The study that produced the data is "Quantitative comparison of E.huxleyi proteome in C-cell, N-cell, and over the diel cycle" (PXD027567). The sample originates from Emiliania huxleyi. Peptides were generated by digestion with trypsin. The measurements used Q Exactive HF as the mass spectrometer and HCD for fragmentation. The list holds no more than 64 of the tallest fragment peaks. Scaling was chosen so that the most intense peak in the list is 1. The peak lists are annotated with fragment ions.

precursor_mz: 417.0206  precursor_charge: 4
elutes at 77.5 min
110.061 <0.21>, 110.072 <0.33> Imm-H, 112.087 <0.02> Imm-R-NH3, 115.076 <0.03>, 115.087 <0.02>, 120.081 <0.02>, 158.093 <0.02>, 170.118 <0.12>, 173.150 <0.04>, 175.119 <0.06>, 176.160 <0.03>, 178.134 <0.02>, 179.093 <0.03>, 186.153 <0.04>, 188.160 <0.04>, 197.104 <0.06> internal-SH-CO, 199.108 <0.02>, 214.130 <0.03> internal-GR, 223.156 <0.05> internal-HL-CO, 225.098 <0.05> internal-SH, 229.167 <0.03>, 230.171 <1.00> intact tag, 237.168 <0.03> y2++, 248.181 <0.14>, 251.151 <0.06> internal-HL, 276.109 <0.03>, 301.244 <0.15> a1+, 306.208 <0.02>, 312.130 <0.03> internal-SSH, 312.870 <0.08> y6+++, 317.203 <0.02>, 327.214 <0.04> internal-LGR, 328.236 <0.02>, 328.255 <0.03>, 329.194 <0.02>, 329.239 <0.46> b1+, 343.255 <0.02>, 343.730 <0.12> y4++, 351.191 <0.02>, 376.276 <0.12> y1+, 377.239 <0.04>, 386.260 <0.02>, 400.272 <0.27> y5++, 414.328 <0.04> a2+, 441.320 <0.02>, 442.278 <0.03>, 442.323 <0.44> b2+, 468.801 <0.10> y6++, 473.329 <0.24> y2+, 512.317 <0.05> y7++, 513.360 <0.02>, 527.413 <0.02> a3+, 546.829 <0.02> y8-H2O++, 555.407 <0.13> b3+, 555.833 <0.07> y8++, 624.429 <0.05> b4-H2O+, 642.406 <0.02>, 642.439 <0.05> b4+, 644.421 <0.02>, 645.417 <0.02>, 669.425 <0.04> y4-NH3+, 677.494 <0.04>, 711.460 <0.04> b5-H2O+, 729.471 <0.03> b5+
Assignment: [TMT6plex]-VLLSSHLGRPK[TMT6plex]
Posterior probability: 0.99
PTMs: a TMT 6/10/11-plex tag on the N-terminus and a TMT 6/10/11-plex tag on K11
Formula: C70[13C]8H135N19[15N]2O18
Theoretical neutral mass: 1664.0503 Da
Intensity explained: 77%
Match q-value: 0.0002
Measured neutral mass: 1664.053 Da